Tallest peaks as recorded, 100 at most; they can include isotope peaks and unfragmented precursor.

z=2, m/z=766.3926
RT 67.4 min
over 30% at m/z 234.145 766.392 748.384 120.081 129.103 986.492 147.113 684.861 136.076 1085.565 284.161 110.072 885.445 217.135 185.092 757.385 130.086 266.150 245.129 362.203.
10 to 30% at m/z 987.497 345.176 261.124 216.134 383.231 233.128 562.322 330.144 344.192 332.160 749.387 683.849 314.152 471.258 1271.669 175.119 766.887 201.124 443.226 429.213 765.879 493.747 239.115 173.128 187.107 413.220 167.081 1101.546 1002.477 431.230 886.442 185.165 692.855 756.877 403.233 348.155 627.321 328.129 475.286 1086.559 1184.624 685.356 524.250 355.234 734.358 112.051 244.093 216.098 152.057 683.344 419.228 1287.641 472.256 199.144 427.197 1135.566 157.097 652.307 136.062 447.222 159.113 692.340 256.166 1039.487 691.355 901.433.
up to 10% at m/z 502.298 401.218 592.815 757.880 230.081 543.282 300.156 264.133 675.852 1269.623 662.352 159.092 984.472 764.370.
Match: FP[+15.9949]SVVTHGESLQSK
Probability correct: 75%
Competing matches: -
Labelled peaks: y1 = 147.113 | y2 = 234.145 | y3 = 362.203 | y4 = 475.286 | y5 = 562.322 | y6 = 691.355 | y7 = 748.384 | y8 = 885.445 | y8^2 = 443.226 | y9 = 986.492 | y9^2 = 493.747 | y10 = 1085.565 | y10^2 = 543.282 | y11 = 1184.624 | y11^2 = 592.815 | y12 = 1271.669 | y13^2 = 692.855 | b2 = 261.124 | b3 = 348.155 | b4 = 447.222 | y1-18 = 129.103 | y1-17 = 130.086 | y2-18 = 216.134 | y3-18 = 344.192 | y3-17 = 345.176 | y12-18^2 = 627.321 | y13-18^2 = 683.849 | b3-18 = 330.144 | b4-18 = 429.213 | b10-18 = 1039.487 | a2 = 233.128 | a4 = 419.228 | p-18^2 = 757.385 | p^2 = 766.392 | internal SV-28 = 159.113 | internal VT-28 = 173.128 | internal SV = 187.107 | internal VV = 199.144 | internal VT = 201.124 | internal QS = 216.098 | internal TH = 239.115 | internal P[+15.9949]SV = 300.156 | imm. H = 110.072 | imm. F = 120.081 | y7 isotope = 749.387 | p-18^2 isotope = 757.880 | p^2 isotope = 766.887 | y8 isotope = 886.442 | y9 isotope = 987.497

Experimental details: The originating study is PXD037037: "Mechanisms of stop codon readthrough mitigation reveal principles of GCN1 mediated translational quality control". Species in the dataset: Caenorhabditis elegans and Homo sapiens. The protease here was trypsin. MS/MS on Q Exactive HF, fragmentation by HCD.